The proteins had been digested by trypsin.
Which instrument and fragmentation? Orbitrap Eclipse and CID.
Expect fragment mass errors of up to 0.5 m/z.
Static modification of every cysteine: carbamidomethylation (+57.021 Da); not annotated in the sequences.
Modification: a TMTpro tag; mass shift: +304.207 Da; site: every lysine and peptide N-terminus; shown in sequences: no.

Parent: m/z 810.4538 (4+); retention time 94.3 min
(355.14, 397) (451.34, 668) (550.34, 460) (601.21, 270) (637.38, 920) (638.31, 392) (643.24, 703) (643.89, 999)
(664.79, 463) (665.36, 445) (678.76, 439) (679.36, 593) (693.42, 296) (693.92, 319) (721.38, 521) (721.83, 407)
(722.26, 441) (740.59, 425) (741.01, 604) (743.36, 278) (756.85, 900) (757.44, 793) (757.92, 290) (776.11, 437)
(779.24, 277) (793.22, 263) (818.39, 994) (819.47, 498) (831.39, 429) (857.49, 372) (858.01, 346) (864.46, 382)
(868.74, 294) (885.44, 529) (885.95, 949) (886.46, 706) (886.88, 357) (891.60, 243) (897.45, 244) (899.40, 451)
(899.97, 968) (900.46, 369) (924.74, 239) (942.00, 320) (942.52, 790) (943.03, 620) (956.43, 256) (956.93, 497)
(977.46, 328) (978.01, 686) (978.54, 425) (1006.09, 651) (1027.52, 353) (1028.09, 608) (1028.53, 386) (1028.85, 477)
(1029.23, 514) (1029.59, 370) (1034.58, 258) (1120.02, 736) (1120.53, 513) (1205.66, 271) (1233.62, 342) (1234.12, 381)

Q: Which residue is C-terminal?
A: Lysine, K.

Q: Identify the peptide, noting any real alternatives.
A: RSEEPAPEQLAIGDLVIDVAGHSVK (0.99)

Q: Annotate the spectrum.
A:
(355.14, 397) [?] (451.34, 668) [y1] (550.34, 460) [y2] (601.21, 270) [b8^2+] (637.38, 920) [y3] (638.31, 392) [y3 isotope] (643.24, 703) [?] (643.89, 999) [?]
(664.79, 463) [?] (665.36, 445) [?] (678.76, 439) [?] (679.36, 593) [?] (693.42, 296) [?] (693.92, 319) [?] (721.38, 521) [?] (721.83, 407) [?]
(722.26, 441) [?] (740.59, 425) [?] (741.01, 604) [?] (743.36, 278) [?] (756.85, 900) [?] (757.44, 793) [?] (757.92, 290) [?] (776.11, 437) [?]
(779.24, 277) [y12^2+] (793.22, 263) [?] (818.39, 994) [?] (819.47, 498) [?] (831.39, 429) [y5] (857.49, 372) [?] (858.01, 346) [?] (864.46, 382) [y14^2+]
(868.74, 294) [?] (885.44, 529) [?] (885.95, 949) [?] (886.46, 706) [?] (886.88, 357) [?] (891.60, 243) [?] (897.45, 244) [b23^3+] (899.40, 451) [b14^2+ or y15^2+]
(899.97, 968) [?] (900.46, 369) [?] (924.74, 239) [?] (942.00, 320) [?] (942.52, 790) [?] (943.03, 620) [?] (956.43, 256) [?] (956.93, 497) [?]
(977.46, 328) [?] (978.01, 686) [?] (978.54, 425) [?] (1006.09, 651) [?] (1027.52, 353) [?] (1028.09, 608) [?] (1028.53, 386) [?] (1028.85, 477) [?]
(1029.23, 514) [?] (1029.59, 370) [?] (1034.58, 258) [?] (1120.02, 736) [b18^2+] (1120.53, 513) [?] (1205.66, 271) [?] (1233.62, 342) [b21^2+] (1234.12, 381) [?]

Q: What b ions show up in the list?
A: b8, b18, b21 and b23.